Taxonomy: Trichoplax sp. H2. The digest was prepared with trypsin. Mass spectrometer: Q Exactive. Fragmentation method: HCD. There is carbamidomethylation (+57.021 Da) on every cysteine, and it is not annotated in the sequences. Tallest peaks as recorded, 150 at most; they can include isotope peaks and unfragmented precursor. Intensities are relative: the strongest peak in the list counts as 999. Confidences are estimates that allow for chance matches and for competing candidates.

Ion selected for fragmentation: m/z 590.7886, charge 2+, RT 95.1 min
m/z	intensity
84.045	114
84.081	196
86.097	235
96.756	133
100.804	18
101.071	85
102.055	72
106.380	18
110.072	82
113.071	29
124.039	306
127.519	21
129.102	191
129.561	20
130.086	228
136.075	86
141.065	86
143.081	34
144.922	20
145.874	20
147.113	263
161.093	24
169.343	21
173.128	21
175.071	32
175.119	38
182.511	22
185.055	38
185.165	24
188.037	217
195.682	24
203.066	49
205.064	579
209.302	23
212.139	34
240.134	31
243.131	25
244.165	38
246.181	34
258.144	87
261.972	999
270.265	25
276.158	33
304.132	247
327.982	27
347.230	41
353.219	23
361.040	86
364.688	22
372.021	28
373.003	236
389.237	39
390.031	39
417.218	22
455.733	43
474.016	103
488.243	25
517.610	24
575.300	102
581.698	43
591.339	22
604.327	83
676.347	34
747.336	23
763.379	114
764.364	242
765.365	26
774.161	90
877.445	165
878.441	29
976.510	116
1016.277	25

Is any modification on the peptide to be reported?
Yes. On the peptide: oxidation on M2.

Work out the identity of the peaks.
  147.113 y1
  246.181 y2
  347.230 y3
  604.327 y6
  764.364 y7
  877.445 y8
  976.510 y9
  205.064 b2
  304.132 b3
  417.218 b4
  129.102 y1-H2O
  130.086 y1-NH3
  258.144 y5-H2O++
  747.336 y7-NH3
  141.065 b2-CH4SO
  240.134 b3-CH4SO
  353.219 b4-CH4SO
  84.081 imm K-NH3
  86.097 imm L/I
  765.365 y7 iso1
  878.441 y8 iso1

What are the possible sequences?
GM(+15.99)VLCAADTVK
Confidence in the match: 99%

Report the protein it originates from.
Elongation factor Tu (TRIADDRAFT_63365, B3S4D9, Trichoplax adhaerens), residues 305 to 315.